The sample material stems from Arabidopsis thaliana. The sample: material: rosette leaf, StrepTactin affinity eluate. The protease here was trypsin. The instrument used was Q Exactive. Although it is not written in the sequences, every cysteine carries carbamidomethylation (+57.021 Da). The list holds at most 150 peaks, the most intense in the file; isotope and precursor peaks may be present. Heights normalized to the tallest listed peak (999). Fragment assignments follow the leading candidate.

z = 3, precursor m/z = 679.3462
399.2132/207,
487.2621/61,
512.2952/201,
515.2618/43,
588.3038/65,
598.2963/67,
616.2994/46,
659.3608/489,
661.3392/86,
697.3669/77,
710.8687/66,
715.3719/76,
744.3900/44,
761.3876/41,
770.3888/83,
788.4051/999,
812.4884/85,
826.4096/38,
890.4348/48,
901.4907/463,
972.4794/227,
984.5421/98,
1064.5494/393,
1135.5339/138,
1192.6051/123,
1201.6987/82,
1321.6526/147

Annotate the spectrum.
399.21 is y3 +SHR | 512.30 is y4 +L | 659.36 is y5 +F | 788.41 is y6 +E | 901.49 is y7 +I | 1064.55 is y8 +Y | 1192.61 is y9 +Q | 1321.65 is y10 +E | 661.34 is y10++ | 710.87 is y11++ +V | 761.39 is y12++ +T | 515.26 is b4 | 616.30 is b5 +T | 715.37 is b6 +V | 972.48 is b8 +EQ | 1135.53 is b9 +Y | 770.39 is y6-H2O | 588.30 is y9-NH3++ | 890.43 is y14-NH3++ | 598.30 is b5-H2O | 697.37 is b6-H2O | 826.41 is b7-H2O

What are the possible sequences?
[-17.0265]-QKQFTVEQYIEFLSHR
Match confidence: very high

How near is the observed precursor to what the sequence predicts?
m/z (calc) = 679.3461; error = +0.2 ppm.

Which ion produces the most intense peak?
The annotation at m/z 788.4051 is y6, which stands for the last 6 residues (EFLSHR), charge 1+.